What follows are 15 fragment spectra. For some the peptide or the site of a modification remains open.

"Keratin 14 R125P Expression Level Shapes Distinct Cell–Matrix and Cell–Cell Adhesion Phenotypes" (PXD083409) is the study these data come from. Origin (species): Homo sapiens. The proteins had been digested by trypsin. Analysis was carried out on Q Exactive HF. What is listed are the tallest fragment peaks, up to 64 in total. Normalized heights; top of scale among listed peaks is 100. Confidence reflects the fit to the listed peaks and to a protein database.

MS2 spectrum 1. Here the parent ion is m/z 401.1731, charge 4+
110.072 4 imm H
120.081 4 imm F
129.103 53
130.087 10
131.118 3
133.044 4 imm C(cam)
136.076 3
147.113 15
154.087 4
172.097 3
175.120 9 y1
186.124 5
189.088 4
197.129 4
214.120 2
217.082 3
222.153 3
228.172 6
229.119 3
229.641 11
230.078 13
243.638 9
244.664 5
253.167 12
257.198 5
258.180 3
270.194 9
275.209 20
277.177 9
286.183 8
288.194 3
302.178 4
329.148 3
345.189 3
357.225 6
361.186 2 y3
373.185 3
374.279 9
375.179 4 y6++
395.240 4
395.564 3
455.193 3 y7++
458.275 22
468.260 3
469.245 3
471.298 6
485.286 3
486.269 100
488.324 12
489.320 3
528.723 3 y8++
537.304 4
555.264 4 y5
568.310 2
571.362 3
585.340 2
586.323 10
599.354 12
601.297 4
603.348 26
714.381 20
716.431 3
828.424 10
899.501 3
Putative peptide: LQGSC[Carbamidomethyl]FC[Carbamidomethyl]H[Carbamidomethyl]GHADR (25%); alternatively LQGSC[Carbamidomethyl]FC[Carbamidomethyl]HGH[Carbamidomethyl]ADR (10%); alternatively something else (65%)
The fragments leave the site open.

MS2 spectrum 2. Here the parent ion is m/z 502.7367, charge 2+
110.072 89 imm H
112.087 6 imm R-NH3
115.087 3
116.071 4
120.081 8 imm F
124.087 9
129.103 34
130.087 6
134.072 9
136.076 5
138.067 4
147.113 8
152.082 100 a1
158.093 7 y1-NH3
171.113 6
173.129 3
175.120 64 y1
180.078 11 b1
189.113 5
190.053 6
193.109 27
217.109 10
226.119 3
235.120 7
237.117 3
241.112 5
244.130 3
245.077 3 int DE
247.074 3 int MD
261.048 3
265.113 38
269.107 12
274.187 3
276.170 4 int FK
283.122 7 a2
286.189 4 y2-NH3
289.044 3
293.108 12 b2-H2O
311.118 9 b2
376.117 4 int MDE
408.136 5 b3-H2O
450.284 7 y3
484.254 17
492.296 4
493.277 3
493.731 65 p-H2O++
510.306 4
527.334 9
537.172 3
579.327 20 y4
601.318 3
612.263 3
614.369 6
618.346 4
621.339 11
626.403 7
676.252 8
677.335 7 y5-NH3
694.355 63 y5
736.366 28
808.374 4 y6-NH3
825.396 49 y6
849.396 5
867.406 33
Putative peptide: [Acetyl]-HMDEFKR (85%); alternatively something else (15%)

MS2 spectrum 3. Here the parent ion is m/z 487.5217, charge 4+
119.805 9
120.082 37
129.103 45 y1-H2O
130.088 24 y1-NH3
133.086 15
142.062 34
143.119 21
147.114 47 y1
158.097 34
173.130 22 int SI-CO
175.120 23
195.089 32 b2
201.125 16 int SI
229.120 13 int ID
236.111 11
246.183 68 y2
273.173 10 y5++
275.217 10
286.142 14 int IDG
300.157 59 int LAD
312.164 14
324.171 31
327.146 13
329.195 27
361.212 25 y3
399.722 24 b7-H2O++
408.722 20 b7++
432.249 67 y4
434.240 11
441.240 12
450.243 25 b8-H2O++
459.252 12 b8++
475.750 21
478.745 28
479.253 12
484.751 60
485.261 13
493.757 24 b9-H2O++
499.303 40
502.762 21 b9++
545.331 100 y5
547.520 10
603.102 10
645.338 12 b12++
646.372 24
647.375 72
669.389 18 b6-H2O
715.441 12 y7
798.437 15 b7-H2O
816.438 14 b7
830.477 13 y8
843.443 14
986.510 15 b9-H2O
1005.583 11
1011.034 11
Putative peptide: GHLH[Oxidation]LLETSIDGILADVK (50%); alternatively GH[Oxidation]LHLLETSIDGILADVK (15%); alternatively something else (35%)
The fragments leave the site open.

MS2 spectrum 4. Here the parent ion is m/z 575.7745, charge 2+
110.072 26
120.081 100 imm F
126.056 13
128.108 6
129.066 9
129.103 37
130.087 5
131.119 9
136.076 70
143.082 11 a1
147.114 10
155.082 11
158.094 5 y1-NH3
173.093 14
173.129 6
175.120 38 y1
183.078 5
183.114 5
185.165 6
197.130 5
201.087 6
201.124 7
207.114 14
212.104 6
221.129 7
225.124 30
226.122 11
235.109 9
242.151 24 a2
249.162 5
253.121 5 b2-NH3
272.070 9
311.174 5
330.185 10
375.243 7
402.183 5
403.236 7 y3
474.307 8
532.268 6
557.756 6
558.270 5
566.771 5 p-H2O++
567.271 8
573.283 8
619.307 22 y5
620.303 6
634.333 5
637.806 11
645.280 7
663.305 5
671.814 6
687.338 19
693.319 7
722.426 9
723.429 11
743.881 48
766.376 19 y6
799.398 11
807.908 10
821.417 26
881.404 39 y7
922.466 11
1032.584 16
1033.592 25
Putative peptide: [Acetyl]-QVDFSEVER (50%); alternatively something else (50%)

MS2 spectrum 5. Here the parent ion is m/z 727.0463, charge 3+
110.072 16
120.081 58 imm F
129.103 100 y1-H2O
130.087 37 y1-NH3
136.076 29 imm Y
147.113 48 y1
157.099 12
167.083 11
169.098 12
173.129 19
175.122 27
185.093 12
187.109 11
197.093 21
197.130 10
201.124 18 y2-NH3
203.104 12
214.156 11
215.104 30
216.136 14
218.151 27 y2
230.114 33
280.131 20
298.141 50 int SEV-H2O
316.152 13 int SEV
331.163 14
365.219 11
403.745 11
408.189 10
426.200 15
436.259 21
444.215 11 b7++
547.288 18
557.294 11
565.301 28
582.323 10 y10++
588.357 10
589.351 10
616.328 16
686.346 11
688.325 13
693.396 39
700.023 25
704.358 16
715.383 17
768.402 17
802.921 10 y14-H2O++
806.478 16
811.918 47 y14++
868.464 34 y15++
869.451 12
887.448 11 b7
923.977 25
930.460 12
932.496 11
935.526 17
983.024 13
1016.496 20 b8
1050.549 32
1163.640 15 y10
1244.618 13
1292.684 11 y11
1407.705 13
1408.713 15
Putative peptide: [Carbamyl]-FRPLNESEVNRGDKYIAK (35%); alternatively something else (65%)

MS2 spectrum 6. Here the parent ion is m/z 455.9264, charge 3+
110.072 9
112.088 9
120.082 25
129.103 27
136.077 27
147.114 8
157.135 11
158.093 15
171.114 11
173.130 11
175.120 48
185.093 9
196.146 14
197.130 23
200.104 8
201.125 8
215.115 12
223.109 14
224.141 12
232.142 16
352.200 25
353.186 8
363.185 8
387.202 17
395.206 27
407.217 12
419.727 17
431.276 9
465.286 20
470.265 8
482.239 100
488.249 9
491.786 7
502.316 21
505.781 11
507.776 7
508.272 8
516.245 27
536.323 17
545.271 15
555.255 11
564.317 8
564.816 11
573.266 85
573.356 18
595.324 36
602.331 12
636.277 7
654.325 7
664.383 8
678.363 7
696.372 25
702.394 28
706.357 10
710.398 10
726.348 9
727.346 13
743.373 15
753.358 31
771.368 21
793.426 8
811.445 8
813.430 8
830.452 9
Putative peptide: no confident match

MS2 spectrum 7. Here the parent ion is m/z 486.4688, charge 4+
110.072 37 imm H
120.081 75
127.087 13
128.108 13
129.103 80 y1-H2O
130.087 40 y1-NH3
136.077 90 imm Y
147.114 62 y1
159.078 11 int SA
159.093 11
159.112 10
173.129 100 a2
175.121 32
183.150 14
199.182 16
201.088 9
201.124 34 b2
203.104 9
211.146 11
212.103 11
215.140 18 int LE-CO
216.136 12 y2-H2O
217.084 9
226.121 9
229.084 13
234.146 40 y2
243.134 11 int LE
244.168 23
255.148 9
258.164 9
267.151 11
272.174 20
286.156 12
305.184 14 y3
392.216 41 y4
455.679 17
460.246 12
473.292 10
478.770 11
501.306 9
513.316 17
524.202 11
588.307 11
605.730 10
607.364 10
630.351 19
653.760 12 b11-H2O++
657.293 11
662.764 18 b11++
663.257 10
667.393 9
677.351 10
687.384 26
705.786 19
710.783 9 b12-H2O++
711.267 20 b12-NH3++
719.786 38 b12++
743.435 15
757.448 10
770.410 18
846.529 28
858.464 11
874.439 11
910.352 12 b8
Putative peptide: SLLEGQEDHYNNLSASK and a calcium ion in place of two protons (+37.947 Da), position not fixed by the fragments (90%)

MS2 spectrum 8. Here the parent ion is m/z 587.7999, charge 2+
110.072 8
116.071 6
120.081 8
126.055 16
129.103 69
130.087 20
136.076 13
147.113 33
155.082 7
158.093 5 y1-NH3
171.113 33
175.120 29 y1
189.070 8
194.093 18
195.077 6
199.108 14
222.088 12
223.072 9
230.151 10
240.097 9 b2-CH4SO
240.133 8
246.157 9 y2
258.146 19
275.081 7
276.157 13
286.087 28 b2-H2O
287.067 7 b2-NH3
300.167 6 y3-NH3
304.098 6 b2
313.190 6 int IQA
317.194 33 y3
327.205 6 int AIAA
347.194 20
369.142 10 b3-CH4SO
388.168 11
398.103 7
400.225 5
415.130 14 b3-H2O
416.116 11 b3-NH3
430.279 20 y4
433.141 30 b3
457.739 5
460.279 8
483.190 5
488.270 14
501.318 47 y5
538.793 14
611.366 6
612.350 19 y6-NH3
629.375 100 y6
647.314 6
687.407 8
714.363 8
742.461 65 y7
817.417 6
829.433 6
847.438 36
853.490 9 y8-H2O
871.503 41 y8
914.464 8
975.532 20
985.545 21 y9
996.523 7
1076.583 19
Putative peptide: [Acetyl]-M[Oxidation]NEIQAIAAR (90%)

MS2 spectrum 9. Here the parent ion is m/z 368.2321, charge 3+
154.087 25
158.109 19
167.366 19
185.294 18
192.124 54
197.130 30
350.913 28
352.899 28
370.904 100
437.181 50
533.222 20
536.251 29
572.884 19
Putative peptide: no reliable match

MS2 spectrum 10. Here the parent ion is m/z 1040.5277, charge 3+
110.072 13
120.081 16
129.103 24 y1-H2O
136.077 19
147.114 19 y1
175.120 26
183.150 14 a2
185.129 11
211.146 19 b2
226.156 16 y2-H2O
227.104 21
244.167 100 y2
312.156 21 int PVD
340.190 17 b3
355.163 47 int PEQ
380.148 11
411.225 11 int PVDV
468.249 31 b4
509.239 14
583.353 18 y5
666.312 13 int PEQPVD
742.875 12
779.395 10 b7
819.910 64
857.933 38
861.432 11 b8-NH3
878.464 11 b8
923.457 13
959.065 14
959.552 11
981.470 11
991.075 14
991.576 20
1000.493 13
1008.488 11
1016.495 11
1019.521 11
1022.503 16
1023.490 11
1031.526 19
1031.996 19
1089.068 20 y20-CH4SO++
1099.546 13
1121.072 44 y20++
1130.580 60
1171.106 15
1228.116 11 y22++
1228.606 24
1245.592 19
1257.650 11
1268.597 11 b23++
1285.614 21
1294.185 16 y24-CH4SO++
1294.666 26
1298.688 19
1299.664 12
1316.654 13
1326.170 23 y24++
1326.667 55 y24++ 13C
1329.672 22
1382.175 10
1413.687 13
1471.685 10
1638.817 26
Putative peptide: LPEQPVDVPSEIADSSM[Oxidation]TRPQELPELPK isolated at M+1 (75%); alternatively LPEQPVDVPSEIADSSM[Oxidation]TRPQ[Deamidated]ELPELPK (10%); alternatively something else (15%)
A deamidated peptide is hard to tell from a heavier isotope of the unmodified one.

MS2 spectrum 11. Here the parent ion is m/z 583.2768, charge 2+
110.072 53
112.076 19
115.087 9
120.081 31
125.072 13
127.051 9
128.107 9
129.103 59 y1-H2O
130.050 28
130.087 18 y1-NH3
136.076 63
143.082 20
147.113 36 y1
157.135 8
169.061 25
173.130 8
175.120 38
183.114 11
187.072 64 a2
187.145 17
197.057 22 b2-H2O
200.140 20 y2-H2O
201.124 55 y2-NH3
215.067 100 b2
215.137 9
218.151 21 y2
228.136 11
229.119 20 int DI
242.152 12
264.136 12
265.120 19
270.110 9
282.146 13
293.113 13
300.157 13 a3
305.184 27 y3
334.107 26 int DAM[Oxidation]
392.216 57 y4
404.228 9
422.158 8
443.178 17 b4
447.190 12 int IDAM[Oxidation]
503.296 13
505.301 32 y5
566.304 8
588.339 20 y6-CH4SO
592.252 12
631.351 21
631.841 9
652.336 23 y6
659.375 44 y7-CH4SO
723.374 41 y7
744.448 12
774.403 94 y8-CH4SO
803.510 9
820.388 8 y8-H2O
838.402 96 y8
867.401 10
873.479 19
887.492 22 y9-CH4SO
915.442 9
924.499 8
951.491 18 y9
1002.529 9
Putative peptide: [Acetyl]-GDIDAM[Oxidation]ISSAK (85%); alternatively something else (15%)

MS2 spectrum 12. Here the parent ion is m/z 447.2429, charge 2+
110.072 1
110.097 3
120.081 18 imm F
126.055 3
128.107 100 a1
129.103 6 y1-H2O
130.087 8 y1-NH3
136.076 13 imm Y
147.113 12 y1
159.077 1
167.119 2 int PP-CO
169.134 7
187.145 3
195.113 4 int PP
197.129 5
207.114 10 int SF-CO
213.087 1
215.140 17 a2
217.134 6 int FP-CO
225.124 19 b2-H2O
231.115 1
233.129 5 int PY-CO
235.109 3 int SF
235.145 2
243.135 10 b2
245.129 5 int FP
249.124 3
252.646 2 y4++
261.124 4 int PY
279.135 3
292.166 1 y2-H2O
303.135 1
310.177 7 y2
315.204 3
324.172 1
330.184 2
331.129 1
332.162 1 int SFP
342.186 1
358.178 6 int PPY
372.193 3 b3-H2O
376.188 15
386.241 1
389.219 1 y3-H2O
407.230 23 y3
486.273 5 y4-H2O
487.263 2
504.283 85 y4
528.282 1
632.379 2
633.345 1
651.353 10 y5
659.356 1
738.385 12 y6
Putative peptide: [Acetyl]-LSFPPYK (90%)

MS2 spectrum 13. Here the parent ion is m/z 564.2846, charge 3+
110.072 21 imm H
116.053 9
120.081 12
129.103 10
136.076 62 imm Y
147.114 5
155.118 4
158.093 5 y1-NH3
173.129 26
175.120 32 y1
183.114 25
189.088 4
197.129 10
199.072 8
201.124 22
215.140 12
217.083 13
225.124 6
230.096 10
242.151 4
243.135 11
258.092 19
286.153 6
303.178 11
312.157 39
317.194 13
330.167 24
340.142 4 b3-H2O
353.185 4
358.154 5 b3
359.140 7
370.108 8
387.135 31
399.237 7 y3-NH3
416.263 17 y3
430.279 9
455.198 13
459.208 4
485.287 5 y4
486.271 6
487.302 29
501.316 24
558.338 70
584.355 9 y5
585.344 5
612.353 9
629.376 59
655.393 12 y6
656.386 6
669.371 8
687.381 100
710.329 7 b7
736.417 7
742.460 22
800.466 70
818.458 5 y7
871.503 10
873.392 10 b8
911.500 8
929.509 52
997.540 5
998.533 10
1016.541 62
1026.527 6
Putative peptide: GYHPPSAYYAVS[Dehydrated]QLR (70%); alternatively something else (30%)

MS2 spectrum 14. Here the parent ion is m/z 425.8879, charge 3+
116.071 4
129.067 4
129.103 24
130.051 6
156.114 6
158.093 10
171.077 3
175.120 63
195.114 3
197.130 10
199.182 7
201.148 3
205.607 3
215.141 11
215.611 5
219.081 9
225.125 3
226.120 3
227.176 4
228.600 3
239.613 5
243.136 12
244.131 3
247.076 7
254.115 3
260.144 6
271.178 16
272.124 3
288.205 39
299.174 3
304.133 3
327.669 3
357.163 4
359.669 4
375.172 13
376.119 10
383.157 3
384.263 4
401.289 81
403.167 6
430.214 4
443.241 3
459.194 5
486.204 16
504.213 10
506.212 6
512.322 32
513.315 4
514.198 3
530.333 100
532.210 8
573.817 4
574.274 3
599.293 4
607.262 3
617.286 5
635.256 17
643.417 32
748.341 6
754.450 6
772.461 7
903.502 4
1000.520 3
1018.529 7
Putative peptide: unidentified

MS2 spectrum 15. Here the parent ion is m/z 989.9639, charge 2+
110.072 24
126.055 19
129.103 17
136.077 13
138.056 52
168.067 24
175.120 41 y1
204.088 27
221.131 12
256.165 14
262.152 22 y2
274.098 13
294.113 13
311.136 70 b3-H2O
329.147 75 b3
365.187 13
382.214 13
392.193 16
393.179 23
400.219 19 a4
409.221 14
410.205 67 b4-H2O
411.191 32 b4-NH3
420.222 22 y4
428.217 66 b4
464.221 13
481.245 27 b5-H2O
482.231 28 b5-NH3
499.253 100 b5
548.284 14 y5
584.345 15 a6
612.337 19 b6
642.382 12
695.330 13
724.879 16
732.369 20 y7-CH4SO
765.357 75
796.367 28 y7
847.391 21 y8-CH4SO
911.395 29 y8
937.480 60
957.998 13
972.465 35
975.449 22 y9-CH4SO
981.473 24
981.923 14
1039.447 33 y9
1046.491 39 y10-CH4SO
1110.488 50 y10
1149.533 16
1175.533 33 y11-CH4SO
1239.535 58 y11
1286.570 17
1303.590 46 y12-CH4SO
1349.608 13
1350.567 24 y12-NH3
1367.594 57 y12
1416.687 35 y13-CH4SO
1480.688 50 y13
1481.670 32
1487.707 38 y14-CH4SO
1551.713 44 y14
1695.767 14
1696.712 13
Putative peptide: [Acetyl]-QGTVALQEAQDTM[Oxidation]QGTSR (90%)